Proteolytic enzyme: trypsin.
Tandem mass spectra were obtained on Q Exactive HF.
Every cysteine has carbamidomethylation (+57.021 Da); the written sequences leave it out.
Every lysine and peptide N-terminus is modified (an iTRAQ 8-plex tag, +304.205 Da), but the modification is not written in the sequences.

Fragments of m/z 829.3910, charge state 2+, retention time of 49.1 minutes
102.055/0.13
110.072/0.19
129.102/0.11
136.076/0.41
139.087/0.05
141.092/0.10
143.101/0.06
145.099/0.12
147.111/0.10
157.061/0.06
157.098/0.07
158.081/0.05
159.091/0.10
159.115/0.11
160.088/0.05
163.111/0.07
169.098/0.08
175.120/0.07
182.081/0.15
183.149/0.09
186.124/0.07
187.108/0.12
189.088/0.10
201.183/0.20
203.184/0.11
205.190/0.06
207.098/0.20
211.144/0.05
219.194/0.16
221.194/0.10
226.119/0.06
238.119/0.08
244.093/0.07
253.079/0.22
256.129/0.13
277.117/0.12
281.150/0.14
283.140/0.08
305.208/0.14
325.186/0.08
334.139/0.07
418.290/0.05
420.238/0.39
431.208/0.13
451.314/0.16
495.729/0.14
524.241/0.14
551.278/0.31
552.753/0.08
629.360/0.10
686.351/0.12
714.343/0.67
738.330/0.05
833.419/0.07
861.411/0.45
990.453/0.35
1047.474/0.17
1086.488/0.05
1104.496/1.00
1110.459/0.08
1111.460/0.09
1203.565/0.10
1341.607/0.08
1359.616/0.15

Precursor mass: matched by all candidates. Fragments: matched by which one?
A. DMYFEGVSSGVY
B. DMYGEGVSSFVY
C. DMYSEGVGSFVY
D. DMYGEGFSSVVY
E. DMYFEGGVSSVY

E, which is DMYFEGGVSSVY.

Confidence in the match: confident
Identified fragments:
102.06  immonium E
129.10  int(GV-CO)
136.08  immonium Y
157.10  int(GV)
169.10  int(VS-H2O)
182.08  y(1)
187.11  int(VS)
244.09  int(EGG)
277.12  int(FE)
281.15  y(2)
334.14  int(FEG)
420.24  b(1)
551.28  b(2)
686.35  a(3)
714.34  b(3)
833.42  a(4)
861.41  b(4)
990.45  b(5)
1047.47  b(6)
1086.49  b(7)-H2O
1104.50  b(7)
1203.57  b(8)
1359.62  b(10)-H2O